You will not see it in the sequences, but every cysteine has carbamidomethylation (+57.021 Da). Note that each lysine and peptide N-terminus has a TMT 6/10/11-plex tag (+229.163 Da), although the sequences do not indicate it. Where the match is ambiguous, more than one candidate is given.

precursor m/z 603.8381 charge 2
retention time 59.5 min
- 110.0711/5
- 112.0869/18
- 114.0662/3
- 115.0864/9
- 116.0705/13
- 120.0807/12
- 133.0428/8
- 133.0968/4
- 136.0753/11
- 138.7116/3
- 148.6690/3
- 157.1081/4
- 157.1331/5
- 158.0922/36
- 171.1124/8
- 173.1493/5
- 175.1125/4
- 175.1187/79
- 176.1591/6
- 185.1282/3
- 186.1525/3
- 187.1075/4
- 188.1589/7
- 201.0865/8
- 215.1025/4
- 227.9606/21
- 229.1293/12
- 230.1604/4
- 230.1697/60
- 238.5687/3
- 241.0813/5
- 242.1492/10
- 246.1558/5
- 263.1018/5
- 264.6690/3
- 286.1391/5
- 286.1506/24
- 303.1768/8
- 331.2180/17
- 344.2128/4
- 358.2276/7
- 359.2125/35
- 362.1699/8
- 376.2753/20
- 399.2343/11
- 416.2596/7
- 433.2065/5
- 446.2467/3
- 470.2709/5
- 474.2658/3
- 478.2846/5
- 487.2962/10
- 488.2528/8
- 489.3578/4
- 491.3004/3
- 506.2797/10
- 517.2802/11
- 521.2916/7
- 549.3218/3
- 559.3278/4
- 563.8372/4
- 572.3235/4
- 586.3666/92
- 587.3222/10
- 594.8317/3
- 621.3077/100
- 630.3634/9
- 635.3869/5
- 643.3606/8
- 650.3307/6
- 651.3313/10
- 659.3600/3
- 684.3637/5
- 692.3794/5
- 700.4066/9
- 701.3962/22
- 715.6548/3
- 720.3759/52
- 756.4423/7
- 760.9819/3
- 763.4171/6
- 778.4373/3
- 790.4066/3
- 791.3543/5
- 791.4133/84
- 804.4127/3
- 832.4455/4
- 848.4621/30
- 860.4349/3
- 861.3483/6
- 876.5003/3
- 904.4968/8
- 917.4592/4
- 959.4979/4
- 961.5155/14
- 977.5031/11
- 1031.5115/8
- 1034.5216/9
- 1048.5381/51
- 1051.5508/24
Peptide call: EFDVAIGAR (99%)
Modified residues: only the fixed ones
Theoretical neutral mass: 1205.6607 Da
Error: +0.8 ppm
Bonds covered: 8 of 8
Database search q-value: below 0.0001
Protein: Myosin-VIIa (ck, Q9V3Z6)
Residues: 19-27
Species: Drosophila melanogaster
Stretches of unproven order: none
Labelled peaks:
y(1)	175.1187
y(2)	246.1558
y(3)	303.1768
y(4)	416.2596
y(5)	487.2962
y(6)	586.3666
y(7)	701.3962
y(8)	848.4621
b(1)	359.2125
b(2)	506.2797
b(3)	621.3077
b(4)	720.3759
b(5)	791.4133
b(6)	904.4968
b(7)	961.5155
y(1)-H2O	157.1081
y(1)-NH3	158.0922
y(2)-NH3	229.1293
y(3)-NH3	286.1506
y(4)-NH3	399.2343
y(5)-NH3	470.2709
y(7)-NH3	684.3637
a(1)	331.2180
a(2)	478.2846
a(4)	692.3794
a(5)	763.4171
a(6)	876.5003
precursor-H2O++	594.8317
internal AI-CO	157.1331
internal VA	171.1124
internal AI	185.1282
internal DV-CO	187.1075
internal DV	215.1025
internal AIG	242.1492
internal FD	263.1018
internal DVA	286.1391
internal FDV	362.1699
internal FDVA	433.2065
immonium R-NH3	112.0869
immonium F	120.0807
cleaved tag	230.1697

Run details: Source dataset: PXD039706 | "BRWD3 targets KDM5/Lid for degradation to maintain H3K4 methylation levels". Biological source: Drosophila melanogaster. Experimental condition: material: embryos; time: 18-24 h after egg laying; extract: anti-HA immunoprecipitation; mixed conditions: BRWD3-HA IP and Oregon-R control IP, 3 replicates each. Proteins were subjected to digestion with trypsin. Acquisition details: instrument Orbitrap Fusion, fragmentation HCD.